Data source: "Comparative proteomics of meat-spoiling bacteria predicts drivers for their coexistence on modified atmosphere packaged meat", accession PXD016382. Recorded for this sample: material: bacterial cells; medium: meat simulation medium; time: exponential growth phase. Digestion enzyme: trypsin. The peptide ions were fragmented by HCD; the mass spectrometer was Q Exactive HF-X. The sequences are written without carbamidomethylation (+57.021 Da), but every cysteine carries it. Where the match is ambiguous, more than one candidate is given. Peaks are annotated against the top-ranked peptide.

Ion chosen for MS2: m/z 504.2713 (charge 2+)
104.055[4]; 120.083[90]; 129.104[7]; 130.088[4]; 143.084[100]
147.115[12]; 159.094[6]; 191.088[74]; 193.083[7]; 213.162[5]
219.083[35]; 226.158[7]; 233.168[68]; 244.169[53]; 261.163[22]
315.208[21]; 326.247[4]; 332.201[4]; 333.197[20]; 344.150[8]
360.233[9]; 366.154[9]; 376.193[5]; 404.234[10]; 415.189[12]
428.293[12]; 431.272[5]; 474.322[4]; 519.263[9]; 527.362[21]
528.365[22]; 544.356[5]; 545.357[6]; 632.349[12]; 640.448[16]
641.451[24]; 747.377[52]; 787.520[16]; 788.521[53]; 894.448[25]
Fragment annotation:
147.115 → y1
333.197 → y2
404.234 → y3
519.263 → y4
632.349 → y5
747.377 → y6
894.448 → y7
261.163 → b2
376.193 → b3
129.104 → y1-H2O
130.088 → y1-NH3
233.168 → a2
344.150 → internal DID
415.189 → internal DIDA
120.083 → Imm-F
159.094 → Imm-W
Putative peptide: LFDIDAWK (secure, 99%)
Monoisotopic mass: 1006.5124 Da | Error: +15.5 ppm | Matched intensity: 41% | Cleavages seen: 7 of 7 | Neutral mass: 1006.528 Da | Residues whose order the peaks leave open: none
Apparently also in the isolation window: SMFLVLAPK, 2+, precursor 503.30. Ions: b2 219.083, y2 244.169, y3 315.208, b3 366.154, y4 428.293, y5 527.362, y6 640.448, y7 787.520